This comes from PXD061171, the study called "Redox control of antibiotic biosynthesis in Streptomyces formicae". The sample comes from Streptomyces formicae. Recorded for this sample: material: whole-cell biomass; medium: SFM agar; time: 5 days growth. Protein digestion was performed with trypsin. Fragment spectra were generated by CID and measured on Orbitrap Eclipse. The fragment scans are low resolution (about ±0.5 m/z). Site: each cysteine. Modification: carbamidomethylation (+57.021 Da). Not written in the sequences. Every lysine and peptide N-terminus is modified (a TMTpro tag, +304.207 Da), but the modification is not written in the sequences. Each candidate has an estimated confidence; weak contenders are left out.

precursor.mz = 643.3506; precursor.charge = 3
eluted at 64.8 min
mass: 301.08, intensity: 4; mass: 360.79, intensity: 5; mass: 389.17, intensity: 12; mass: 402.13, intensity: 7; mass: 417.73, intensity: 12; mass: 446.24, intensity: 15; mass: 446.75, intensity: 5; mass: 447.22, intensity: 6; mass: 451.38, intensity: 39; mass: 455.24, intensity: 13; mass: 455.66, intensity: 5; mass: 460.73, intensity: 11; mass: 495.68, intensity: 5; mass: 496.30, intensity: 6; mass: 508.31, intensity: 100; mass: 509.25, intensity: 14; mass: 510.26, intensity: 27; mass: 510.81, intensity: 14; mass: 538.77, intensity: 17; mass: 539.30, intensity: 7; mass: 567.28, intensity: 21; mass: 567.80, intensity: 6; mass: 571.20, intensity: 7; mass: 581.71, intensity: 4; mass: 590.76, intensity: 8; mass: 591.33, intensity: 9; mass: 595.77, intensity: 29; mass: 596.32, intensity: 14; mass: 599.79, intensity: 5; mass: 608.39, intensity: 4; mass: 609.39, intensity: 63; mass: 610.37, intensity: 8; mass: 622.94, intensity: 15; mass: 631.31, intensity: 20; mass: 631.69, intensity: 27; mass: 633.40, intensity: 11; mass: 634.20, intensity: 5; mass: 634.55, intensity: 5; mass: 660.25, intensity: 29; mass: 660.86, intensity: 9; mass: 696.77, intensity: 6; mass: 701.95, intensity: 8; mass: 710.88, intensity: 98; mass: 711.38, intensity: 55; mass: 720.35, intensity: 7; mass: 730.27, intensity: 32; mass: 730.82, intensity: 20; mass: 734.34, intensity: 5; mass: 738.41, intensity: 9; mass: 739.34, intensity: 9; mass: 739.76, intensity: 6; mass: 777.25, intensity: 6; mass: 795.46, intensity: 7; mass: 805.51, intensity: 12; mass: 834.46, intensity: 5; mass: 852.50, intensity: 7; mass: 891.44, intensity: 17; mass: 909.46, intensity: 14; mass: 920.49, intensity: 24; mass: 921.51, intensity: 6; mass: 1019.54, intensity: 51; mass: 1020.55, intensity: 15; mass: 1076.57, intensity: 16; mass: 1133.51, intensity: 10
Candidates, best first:
1. AAWTADVGGGETGK | 99%
Mods: only the fixed ones
Molecular formula: C72[13C]14H136N18[15N]4O27
Calculated mass: 1927.0296 Da
Mass error: +0.2 ppm
Intensity explained: 69%
Protein match: Peptidase M6-like domain-containing protein (KY5_8028c, A0A291QND1)
Position in protein: 217-230
Neutral mass: 1927.030 Da
Order not shown by the fragments: A1-W3
Marked peaks:
  451.38 y1
  508.31 y2
  609.39 y3
  738.41 y4
  795.46 y5
  852.50 y6
  909.46 y7
  455.24 y7^2
  633.40 b3
  734.34 b4
  805.51 b5
  920.49 b6
  1019.54 b7
  510.26 b7^2
  1076.57 b8
  538.77 b8^2
  1133.51 b9
  567.28 b9^2
  595.77 b10^2
  660.25 b11^2
  710.88 b12^2
  591.33 y3-H2O
  720.35 y4-H2O
  834.46 y6-H2O
  891.44 y7-H2O
  446.24 y7-H2O^2
  701.95 b12-H2O^2
  730.27 b13-H2O^2
  509.25 y2 iso1
  610.37 y3 iso1
  921.51 b6 iso1
  1020.55 b7 iso1